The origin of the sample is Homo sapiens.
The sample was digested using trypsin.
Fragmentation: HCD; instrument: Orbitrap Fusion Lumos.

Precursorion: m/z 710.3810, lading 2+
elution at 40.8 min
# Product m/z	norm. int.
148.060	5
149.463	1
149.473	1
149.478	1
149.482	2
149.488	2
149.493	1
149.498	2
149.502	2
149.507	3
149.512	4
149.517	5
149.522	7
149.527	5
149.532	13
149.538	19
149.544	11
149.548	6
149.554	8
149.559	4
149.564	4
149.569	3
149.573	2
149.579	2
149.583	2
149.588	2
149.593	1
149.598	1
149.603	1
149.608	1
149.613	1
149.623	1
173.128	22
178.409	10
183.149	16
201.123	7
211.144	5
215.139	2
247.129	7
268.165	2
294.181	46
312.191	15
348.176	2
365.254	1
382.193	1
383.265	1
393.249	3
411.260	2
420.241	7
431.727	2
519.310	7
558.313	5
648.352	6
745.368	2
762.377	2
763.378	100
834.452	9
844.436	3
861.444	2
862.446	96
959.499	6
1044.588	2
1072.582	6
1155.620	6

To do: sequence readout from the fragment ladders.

From precursor m/z 710.3810 and charge 2+, the neutral mass comes to 1418.747 Da.

y fragments, read from the C-terminus, starting with one water and one proton (19.018):
y1 148.060: +129.042 = E
y2 247.129: +99.069 = V
y3 348.176: +101.047 = T
y5 558.313: +210.137 = a gap consistent with L/I + P
Subtracting the last y ion from MH+: 861.44 = a gap, not read here

b ladder, starting at 1.007 for a proton, read from the N-terminus:
b1 420.241: +419.234 = D with the terminal +304.21
b2 519.310: +99.069 = V
b3 648.352: +129.042 = E
b4 763.378: +115.026 = D
b5 862.446: +99.068 = V
b6 959.499: +97.053 = P
b7 1072.582: +113.083 = L/I
MH+ less water exceeds the last b ion by 329.16, corresponding to a gap, not read here

So the match is (+304.21)-DVEDVPITVE, and its mass works out to 1418.747 Da. The masses do not tell L from I, so that choice is not read from the ladders.

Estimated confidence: 99%
Fragment ions: y1 at 148.060 | y2 at 247.129 | y3 at 348.176 | y5 at 558.313 | b1 at 420.241 | b2 at 519.310 | b3 at 648.352 | b4 at 763.378 | b5 at 862.446 | b6 at 959.499 | b7 at 1072.582 | b4-H2O at 745.368 | b5-H2O at 844.436 | b8-H2O at 1155.620 | a5 at 834.452 | a7 at 1044.588 | int TV-CO at 173.128 | int PI-CO at 183.149 | int TV at 201.123 | int PI at 211.144 | int IT at 215.139 | int PIT-H2O at 294.181 | int PIT at 312.191 | int VPIT at 411.260